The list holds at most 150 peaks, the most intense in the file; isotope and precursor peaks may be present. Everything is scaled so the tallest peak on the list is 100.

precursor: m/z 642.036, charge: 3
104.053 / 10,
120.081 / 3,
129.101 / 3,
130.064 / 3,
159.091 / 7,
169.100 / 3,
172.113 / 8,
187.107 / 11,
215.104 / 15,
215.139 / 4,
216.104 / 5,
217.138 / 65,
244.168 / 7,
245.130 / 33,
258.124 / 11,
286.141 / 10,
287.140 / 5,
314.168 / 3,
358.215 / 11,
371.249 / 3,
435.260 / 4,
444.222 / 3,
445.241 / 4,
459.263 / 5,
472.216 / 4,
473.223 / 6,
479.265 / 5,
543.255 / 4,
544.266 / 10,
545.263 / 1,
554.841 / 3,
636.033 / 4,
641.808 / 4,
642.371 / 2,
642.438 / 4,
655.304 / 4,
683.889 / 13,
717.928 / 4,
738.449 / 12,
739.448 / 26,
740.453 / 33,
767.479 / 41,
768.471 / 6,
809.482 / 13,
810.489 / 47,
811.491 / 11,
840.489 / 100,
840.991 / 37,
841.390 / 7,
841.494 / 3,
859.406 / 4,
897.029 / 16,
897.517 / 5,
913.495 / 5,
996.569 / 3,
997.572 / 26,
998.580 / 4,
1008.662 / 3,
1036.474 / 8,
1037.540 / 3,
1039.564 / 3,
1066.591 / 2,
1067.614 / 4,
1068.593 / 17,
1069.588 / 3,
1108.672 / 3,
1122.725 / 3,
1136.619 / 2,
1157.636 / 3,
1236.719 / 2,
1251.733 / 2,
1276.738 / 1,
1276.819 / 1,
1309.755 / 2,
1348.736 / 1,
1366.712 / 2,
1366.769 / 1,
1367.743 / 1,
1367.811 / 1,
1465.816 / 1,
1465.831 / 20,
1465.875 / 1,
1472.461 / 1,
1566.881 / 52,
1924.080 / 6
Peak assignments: imm M 104.053, internal SV 187.107, internal LT 215.139, a2 217.138, b2 245.130, b3 358.215, b4 459.263, prec-H2O^3+ 636.033, y12^2+ 683.889, y7 767.479, y15^2+ 840.489, y15^2+ iso1 840.991, y15^2+ iso2 841.494, y16^2+ 897.029, y9 1008.662, b10 1157.636, y11 1251.733, y12-H2O 1348.736, y12 1366.769, b12 1367.743, y13 1465.831, y14 1566.881, prec 1924.080
Proposed sequence: MLLTVDENLKPLSVPVR
Probability: 99%
Mods: none
Calculated monoisotopic mass: 1923.0863 Da
Intensity explained: 52%
Cleavages seen: 9 of 16
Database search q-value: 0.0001
Measured neutral mass: 1923.086 Da
Order not shown by the fragments: E7-N8, L9-K10, P11-L12, S13-R17
Likely interfering peptide: DVAWAPNLGLPK [z=2] - b2 215.104, b3 286.141, b4 472.216, b5 543.255, y7 738.449, y8 809.482, b10 1037.540

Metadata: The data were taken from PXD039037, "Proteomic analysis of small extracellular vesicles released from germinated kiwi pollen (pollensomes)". Source species: Actinidia chinensis. Conditions of this sample: material: extracellular vesicles from pollen; treatment: germinated pollen; medium: germination medium (10% sucrose, boric acid, calcium nitrate). Peptides were produced with trypsin as the protease. Instrument = TripleTOF 6600.